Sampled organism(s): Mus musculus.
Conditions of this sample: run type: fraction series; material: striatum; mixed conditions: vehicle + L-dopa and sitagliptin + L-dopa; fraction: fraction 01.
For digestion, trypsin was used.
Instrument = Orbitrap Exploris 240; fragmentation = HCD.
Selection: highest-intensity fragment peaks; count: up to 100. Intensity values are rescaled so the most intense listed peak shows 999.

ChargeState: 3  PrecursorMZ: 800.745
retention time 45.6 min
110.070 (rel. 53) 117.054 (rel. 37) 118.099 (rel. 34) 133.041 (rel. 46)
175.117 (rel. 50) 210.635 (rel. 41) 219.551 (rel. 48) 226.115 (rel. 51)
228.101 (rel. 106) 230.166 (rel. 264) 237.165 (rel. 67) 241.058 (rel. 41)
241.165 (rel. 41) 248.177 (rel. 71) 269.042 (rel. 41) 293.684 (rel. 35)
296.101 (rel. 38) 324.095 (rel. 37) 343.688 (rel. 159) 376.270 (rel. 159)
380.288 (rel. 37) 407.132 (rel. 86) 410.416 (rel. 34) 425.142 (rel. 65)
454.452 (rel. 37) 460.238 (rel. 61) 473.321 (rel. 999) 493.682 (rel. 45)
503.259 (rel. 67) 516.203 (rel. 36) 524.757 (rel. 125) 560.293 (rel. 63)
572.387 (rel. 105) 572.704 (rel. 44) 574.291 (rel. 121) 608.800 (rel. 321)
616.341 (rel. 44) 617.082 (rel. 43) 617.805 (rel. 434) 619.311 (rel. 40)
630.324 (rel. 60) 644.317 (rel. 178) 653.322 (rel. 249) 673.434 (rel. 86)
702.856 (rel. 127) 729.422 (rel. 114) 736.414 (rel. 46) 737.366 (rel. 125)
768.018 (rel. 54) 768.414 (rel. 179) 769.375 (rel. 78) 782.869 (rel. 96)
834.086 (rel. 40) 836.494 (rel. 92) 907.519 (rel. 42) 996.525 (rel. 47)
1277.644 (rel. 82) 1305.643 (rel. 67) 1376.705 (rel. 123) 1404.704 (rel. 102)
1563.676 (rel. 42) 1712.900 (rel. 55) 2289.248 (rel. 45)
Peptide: (tmt)-RQGDSSSTVSAVC(cam)YTVPK(tmt) (prob. 0.99)
Calculated mass: 2399.2521 Da
Explained intensity: 67%
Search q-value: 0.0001
Source protein: Extracellular matrix organizing protein FRAS1 (Fras1, Q80T14)
Residues: 2696-2713
Stretches of unproven order: R1-D4, S5-T8
Identified fragments: 376.270 (y1); 473.321 (y2); 237.165 (y2++); 572.387 (y3); 673.434 (y4); 836.494 (y5); 996.525 (y6); 343.688 (b4++); 524.757 (b8++); 574.291 (b9++); 617.805 (b10++); 1305.643 (b11); 653.322 (b11++); 1404.704 (b12); 702.856 (b12++); 782.869 (b13++); 608.800 (b10-H2O++); 644.317 (b11-H2O++); 1277.644 (a11); 1376.705 (a12); 296.101 (int. C(cam)Y-CO); 324.095 (int. C(cam)Y); 407.132 (int. C(cam)YT-H2O); 425.142 (int. C(cam)YT); 133.041 (imm. C(cam)); 230.166 (tag ion)